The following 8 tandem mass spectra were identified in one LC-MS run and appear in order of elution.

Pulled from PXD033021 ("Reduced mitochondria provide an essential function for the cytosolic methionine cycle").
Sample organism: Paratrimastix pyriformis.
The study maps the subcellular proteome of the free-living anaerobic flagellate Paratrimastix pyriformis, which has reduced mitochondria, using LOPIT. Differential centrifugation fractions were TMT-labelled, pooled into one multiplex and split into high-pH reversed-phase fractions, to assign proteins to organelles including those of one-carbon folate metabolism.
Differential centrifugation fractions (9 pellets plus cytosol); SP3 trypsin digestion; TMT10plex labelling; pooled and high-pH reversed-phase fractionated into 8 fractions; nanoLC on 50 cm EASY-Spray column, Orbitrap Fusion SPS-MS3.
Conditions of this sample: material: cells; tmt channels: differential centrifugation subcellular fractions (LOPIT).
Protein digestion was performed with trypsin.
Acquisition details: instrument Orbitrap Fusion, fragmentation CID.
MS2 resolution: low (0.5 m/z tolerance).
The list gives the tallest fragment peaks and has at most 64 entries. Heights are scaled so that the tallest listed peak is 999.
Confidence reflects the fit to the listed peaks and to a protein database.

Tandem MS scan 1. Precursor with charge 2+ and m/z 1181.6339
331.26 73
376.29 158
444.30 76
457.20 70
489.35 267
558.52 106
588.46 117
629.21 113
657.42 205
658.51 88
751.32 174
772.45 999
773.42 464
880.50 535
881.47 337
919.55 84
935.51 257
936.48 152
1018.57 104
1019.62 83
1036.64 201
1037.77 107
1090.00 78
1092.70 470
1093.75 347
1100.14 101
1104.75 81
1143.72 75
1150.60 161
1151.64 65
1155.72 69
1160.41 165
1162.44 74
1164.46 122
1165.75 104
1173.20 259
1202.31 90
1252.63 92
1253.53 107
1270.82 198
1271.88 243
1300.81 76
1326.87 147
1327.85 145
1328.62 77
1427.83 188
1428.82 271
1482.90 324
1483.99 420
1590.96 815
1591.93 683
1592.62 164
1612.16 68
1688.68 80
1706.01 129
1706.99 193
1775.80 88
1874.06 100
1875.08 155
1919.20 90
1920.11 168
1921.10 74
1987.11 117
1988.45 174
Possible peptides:
1) [TMT6plex]-TIGGVDYTFSPDEYVLK[TMT6plex], 0.99
Cleavages seen: 12 of 16; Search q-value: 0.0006
Ion assignments:
331.26 73 b1
376.29 158 y1
444.30 76 b2
457.20 70 ?
489.35 267 y2
558.52 106 b4
588.46 117 y3
629.21 113 ?
657.42 205 b5
658.51 88 b5 isotope
751.32 174 ?
772.45 999 b6
773.42 464 b6 isotope
880.50 535 y5
881.47 337 y5 isotope
919.55 84 ?
935.51 257 b7
936.48 152 b7 isotope
1018.57 104 b8-H2O
1019.62 83 b8-H2O isotope
1036.64 201 b8
1037.77 107 b8 isotope
1090.00 78 ?
1092.70 470 y7
1093.75 347 y7 isotope
1100.14 101 ?
1104.75 81 ?
1143.72 75 ?
1150.60 161 ?
1151.64 65 ?
1155.72 69 a9
1160.41 165 ?
1162.44 74 ?
1164.46 122 ?
1165.75 104 ?
1173.20 259 ?
1202.31 90 ?
1252.63 92 b10-H2O
1253.53 107 ?
1270.82 198 b10
1271.88 243 ?
1300.81 76 ?
1326.87 147 y9
1327.85 145 y9 isotope
1328.62 77 ?
1427.83 188 y10
1428.82 271 ?
1482.90 324 b12
1483.99 420 ?
1590.96 815 y11
1591.93 683 y11 isotope
1592.62 164 ?
1612.16 68 ?
1688.68 80 ?
1706.01 129 y12
1706.99 193 ?
1775.80 88 ?
1874.06 100 b15
1875.08 155 ?
1919.20 90 y15
1920.11 168 ?
1921.10 74 ?
1987.11 117 b16
1988.45 174 ?

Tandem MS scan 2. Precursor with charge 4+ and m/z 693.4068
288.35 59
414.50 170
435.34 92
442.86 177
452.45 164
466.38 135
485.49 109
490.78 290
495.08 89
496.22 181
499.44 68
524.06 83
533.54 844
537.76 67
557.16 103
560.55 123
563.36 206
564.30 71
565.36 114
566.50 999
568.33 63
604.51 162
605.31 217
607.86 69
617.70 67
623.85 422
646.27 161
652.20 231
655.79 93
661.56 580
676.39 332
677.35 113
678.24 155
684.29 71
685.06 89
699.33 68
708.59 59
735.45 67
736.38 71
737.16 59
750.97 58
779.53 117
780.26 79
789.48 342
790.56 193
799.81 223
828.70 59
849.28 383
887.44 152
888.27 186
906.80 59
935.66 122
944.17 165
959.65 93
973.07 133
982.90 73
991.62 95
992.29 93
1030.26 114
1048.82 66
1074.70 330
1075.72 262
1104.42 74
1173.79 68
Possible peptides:
1) [TMT6plex]-VHVFDGIK[TMT6plex]DQVN[Deamidated]GIILQFIR, 0.98
Cleavages seen: 17 of 19; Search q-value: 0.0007
Ion assignments:
288.35 59 y2
414.50 170 b5 2+
435.34 92 y3
442.86 177 b6 2+
452.45 164 ?
466.38 135 b2
485.49 109 ?
490.78 290 ?
495.08 89 ?
496.22 181 ?
499.44 68 b7 2+
524.06 83 ?
533.54 844 b10 3+
537.76 67 y9 2+
557.16 103 ?
560.55 123 ?
563.36 206 y4
564.30 71 y4 isotope
565.36 114 b3
566.50 999 b11 3+
568.33 63 ?
604.51 162 ?
605.31 217 ?
607.86 69 ?
617.70 67 ?
623.85 422 b13 3+
646.27 161 ?
652.20 231 ?
655.79 93 ?
661.56 580 b14 3+
676.39 332 y5
677.35 113 y5 isotope
678.24 155 b8 2+
684.29 71 ?
685.06 89 ?
699.33 68 ?
708.59 59 ?
735.45 67 b9 2+
736.38 71 y17 3+
737.16 59 ?
750.97 58 ?
779.53 117 ?
780.26 79 ?
789.48 342 y6
790.56 193 y6 isotope
799.81 223 b10 2+
828.70 59 ?
849.28 383 b11 2+
887.44 152 y13 2+
888.27 186 ?
906.80 59 b12 2+
935.66 122 ?
944.17 165 y14 2+
959.65 93 y8
973.07 133 y15 2+
982.90 73 ?
991.62 95 b14 2+
992.29 93 ?
1030.26 114 y16 2+
1048.82 66 ?
1074.70 330 y9
1075.72 262 y9 isotope
1104.42 74 ?
1173.79 68 y10

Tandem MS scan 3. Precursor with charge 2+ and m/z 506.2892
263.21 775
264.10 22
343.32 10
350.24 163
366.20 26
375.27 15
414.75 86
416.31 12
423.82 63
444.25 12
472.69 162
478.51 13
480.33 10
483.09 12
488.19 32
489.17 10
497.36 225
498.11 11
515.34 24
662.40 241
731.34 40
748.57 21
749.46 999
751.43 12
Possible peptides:
1) [TMT6plex]-LTAFSPF, 0.99
Cleavages seen: 4 of 6; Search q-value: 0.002
Ion assignments:
263.21 775 y2
264.10 22 ?
343.32 10 b1
350.24 163 y3
366.20 26 ?
375.27 15 ?
414.75 86 ?
416.31 12 a2
423.82 63 ?
444.25 12 ?
472.69 162 ?
478.51 13 ?
480.33 10 ?
483.09 12 ?
488.19 32 ?
489.17 10 ?
497.36 225 ?
498.11 11 ?
515.34 24 b3
662.40 241 b4
731.34 40 b5-H2O
748.57 21 ?
749.46 999 b5
751.43 12 ?

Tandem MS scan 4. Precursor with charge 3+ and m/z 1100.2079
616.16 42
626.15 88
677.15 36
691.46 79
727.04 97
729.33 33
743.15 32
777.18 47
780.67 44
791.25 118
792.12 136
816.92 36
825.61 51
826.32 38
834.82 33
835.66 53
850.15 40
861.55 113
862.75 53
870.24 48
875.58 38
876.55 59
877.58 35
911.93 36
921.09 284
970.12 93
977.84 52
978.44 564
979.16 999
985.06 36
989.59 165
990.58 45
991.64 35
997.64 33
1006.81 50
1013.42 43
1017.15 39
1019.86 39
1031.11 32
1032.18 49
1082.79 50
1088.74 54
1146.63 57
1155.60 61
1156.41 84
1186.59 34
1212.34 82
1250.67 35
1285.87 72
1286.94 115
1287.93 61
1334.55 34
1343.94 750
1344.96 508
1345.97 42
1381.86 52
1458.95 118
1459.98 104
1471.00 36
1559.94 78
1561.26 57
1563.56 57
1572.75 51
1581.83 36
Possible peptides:
1) [TMT6plex]-ERYPWC[Carbamidomethyl]EMAESATN[Deamidated]GPTVLFLQELAR, 0.98
Cleavages seen: 12 of 25; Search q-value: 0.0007
Ion assignments:
616.16 42 ?
626.15 88 b7 2+
677.15 36 ?
691.46 79 ?
727.04 97 b9 2+
729.33 33 ?
743.15 32 ?
777.18 47 ?
780.67 44 y14 2+
791.25 118 b10 2+
792.12 136 ?
816.92 36 ?
825.61 51 ?
826.32 38 ?
834.82 33 ?
835.66 53 ?
850.15 40 ?
861.55 113 b12-H2O 2+
862.75 53 ?
870.24 48 ?
875.58 38 ?
876.55 59 y7
877.58 35 y7 isotope
911.93 36 ?
921.09 284 b13 2+
970.12 93 ?
977.84 52 ?
978.44 564 b14 2+
979.16 999 ?
985.06 36 ?
989.59 165 y8
990.58 45 y8 isotope
991.64 35 ?
997.64 33 ?
1006.81 50 ?
1013.42 43 ?
1017.15 39 ?
1019.86 39 ?
1031.11 32 ?
1032.18 49 ?
1082.79 50 ?
1088.74 54 y9
1146.63 57 ?
1155.60 61 b18 2+
1156.41 84 ?
1186.59 34 ?
1212.34 82 b19 2+
1250.67 35 b7
1285.87 72 b20 2+
1286.94 115 y11
1287.93 61 y11 isotope
1334.55 34 ?
1343.94 750 y12
1344.96 508 y12 isotope
1345.97 42 ?
1381.86 52 b8
1458.95 118 y13
1459.98 104 y13 isotope
1471.00 36 ?
1559.94 78 y14
1561.26 57 ?
1563.56 57 ?
1572.75 51 ?
1581.83 36 b10

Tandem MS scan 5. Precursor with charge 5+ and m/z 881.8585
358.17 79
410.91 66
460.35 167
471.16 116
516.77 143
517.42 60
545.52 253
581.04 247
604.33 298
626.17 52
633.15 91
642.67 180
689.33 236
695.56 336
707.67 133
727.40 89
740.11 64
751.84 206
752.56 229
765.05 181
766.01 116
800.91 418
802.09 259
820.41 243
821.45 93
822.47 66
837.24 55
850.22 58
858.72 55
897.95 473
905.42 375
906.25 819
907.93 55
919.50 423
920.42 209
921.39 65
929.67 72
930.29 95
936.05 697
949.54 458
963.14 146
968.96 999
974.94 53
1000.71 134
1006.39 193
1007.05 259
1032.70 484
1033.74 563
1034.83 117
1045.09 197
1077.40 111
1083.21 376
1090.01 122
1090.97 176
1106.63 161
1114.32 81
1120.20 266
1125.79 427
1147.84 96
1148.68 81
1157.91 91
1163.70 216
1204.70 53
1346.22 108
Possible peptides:
1) [TMT6plex]-TDC[Carbamidomethyl]TLVIGANDIVNPDALDNPASPIANMPVIHAW[Trp->Kynurenin]EAK[TMT6plex], 0.85
2) something else, 0.15
Cleavages seen: 11 of 36; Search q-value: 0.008
Ion assignments:
358.17 79 y1-H2O
410.91 66 ?
460.35 167 ?
471.16 116 ?
516.77 143 ?
517.42 60 ?
545.52 253 ?
581.04 247 ?
604.33 298 ?
626.17 52 ?
633.15 91 ?
642.67 180 y9 2+
689.33 236 b4-H2O
695.56 336 b11 2+
707.67 133 ?
727.40 89 y18 3+
740.11 64 ?
751.84 206 ?
752.56 229 ?
765.05 181 y11 2+
766.01 116 ?
800.91 418 ?
802.09 259 ?
820.41 243 b5
821.45 93 b5 isotope
822.47 66 ?
837.24 55 ?
850.22 58 ?
858.72 55 ?
897.95 473 ?
905.42 375 y14 2+
906.25 819 ?
907.93 55 ?
919.50 423 b6
920.42 209 b6 isotope
921.39 65 ?
929.67 72 ?
930.29 95 ?
936.05 697 ?
949.54 458 ?
963.14 146 ?
968.96 999 y25 3+
974.94 53 ?
1000.71 134 ?
1006.39 193 y26 3+
1007.05 259 ?
1032.70 484 b7
1033.74 563 ?
1034.83 117 ?
1045.09 197 ?
1077.40 111 ?
1083.21 376 ?
1090.01 122 y18 2+
1090.97 176 ?
1106.63 161 y29 3+
1114.32 81 b19 2+
1120.20 266 ?
1125.79 427 ?
1147.84 96 y19 2+
1148.68 81 ?
1157.91 91 ?
1163.70 216 ?
1204.70 53 ?
1346.22 108 ?

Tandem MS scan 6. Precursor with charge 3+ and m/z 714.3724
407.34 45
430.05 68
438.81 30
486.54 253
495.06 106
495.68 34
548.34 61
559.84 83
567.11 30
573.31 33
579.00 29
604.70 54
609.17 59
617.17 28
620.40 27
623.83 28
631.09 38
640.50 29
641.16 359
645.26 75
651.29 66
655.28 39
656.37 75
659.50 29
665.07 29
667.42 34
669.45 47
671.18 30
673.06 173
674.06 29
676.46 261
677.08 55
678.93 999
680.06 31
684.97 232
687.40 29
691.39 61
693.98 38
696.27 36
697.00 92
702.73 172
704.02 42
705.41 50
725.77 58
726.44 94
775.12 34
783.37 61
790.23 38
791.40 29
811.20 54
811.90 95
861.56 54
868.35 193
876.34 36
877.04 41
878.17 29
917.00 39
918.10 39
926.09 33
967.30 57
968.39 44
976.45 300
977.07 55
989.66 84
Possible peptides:
1) [TMT6plex]-EMLTATIQYAVNGIDTTA, 0.90
Cleavages seen: 6 of 17; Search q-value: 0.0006
Ion assignments:
407.34 45 ?
430.05 68 ?
438.81 30 ?
486.54 253 ?
495.06 106 ?
495.68 34 ?
548.34 61 ?
559.84 83 ?
567.11 30 ?
573.31 33 ?
579.00 29 ?
604.70 54 ?
609.17 59 ?
617.17 28 ?
620.40 27 ?
623.83 28 ?
631.09 38 ?
640.50 29 ?
641.16 359 b9 2+
645.26 75 ?
651.29 66 ?
655.28 39 ?
656.37 75 ?
659.50 29 ?
665.07 29 ?
667.42 34 ?
669.45 47 ?
671.18 30 ?
673.06 173 ?
674.06 29 ?
676.46 261 b10 2+ or a4
677.08 55 ?
678.93 999 ?
680.06 31 ?
684.97 232 ?
687.40 29 ?
691.39 61 y7
693.98 38 ?
696.27 36 ?
697.00 92 ?
702.73 172 ?
704.02 42 ?
705.41 50 ?
725.77 58 ?
726.44 94 ?
775.12 34 ?
783.37 61 ?
790.23 38 ?
791.40 29 ?
811.20 54 ?
811.90 95 b13 2+
861.56 54 y9
868.35 193 b14 2+
876.34 36 ?
877.04 41 ?
878.17 29 ?
917.00 39 ?
918.10 39 ?
926.09 33 ?
967.30 57 ?
968.39 44 ?
976.45 300 b16 2+
977.07 55 ?
989.66 84 b7

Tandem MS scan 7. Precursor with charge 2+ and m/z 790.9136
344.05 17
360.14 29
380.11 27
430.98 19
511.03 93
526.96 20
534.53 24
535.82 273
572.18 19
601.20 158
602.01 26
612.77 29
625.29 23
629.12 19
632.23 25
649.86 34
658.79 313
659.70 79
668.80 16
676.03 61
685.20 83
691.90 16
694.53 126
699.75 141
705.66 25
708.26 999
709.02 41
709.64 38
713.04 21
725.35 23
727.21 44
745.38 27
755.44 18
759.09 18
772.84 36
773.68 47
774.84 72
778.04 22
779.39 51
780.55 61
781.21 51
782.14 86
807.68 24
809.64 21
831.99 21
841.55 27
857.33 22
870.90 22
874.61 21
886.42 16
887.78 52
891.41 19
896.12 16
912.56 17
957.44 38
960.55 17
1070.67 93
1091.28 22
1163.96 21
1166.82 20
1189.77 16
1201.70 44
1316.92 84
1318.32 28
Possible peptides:
1) [TMT6plex]-DNLLNSALMDVF, 0.90
Cleavages seen: 5 of 11; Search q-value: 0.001
Ion assignments:
344.05 17 ?
360.14 29 ?
380.11 27 y3
430.98 19 ?
511.03 93 y4
526.96 20 ?
534.53 24 ?
535.82 273 ?
572.18 19 ?
601.20 158 ?
602.01 26 ?
612.77 29 ?
625.29 23 ?
629.12 19 ?
632.23 25 ?
649.86 34 ?
658.79 313 ?
659.70 79 ?
668.80 16 ?
676.03 61 ?
685.20 83 b4
691.90 16 ?
694.53 126 ?
699.75 141 ?
705.66 25 ?
708.26 999 ?
709.02 41 ?
709.64 38 ?
713.04 21 ?
725.35 23 ?
727.21 44 ?
745.38 27 ?
755.44 18 ?
759.09 18 ?
772.84 36 ?
773.68 47 ?
774.84 72 ?
778.04 22 ?
779.39 51 ?
780.55 61 ?
781.21 51 ?
782.14 86 ?
807.68 24 ?
809.64 21 ?
831.99 21 ?
841.55 27 ?
857.33 22 ?
870.90 22 ?
874.61 21 ?
886.42 16 b6
887.78 52 ?
891.41 19 ?
896.12 16 ?
912.56 17 ?
957.44 38 b7
960.55 17 ?
1070.67 93 b8
1091.28 22 ?
1163.96 21 ?
1166.82 20 ?
1189.77 16 ?
1201.70 44 b9
1316.92 84 ?
1318.32 28 ?

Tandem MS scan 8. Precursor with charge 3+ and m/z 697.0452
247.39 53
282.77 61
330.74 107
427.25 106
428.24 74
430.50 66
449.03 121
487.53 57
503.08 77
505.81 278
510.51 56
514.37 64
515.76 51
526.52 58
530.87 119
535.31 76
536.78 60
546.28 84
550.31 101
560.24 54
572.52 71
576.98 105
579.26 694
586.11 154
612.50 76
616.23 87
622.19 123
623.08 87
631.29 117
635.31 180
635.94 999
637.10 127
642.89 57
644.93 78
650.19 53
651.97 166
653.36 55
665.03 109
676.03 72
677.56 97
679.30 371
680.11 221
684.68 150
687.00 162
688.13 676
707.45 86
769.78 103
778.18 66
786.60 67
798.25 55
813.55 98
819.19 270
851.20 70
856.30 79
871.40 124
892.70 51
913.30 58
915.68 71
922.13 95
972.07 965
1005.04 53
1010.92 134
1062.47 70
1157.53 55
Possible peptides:
1) [TMT6plex]-DLQTPLIFLMGQDQLQ, 0.90
Cleavages seen: 8 of 15; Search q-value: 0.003
Ion assignments:
247.39 53 ?
282.77 61 ?
330.74 107 ?
427.25 106 ?
428.24 74 ?
430.50 66 ?
449.03 121 ?
487.53 57 ?
503.08 77 y4
505.81 278 b7 2+
510.51 56 ?
514.37 64 ?
515.76 51 ?
526.52 58 ?
530.87 119 ?
535.31 76 ?
536.78 60 ?
546.28 84 ?
550.31 101 ?
560.24 54 ?
572.52 71 ?
576.98 105 ?
579.26 694 b8 2+
586.11 154 b3
612.50 76 ?
616.23 87 ?
622.19 123 ?
623.08 87 ?
631.29 117 y5
635.31 180 ?
635.94 999 b9 2+
637.10 127 ?
642.89 57 ?
644.93 78 ?
650.19 53 ?
651.97 166 ?
653.36 55 ?
665.03 109 ?
676.03 72 ?
677.56 97 ?
679.30 371 ?
680.11 221 ?
684.68 150 ?
687.00 162 ?
688.13 676 y6
707.45 86 ?
769.78 103 ?
778.18 66 ?
786.60 67 ?
798.25 55 ?
813.55 98 ?
819.19 270 y7
851.20 70 ?
856.30 79 ?
871.40 124 ?
892.70 51 ?
913.30 58 ?
915.68 71 ?
922.13 95 ?
972.07 965 b15 2+
1005.04 53 ?
1010.92 134 ?
1062.47 70 ?
1157.53 55 b8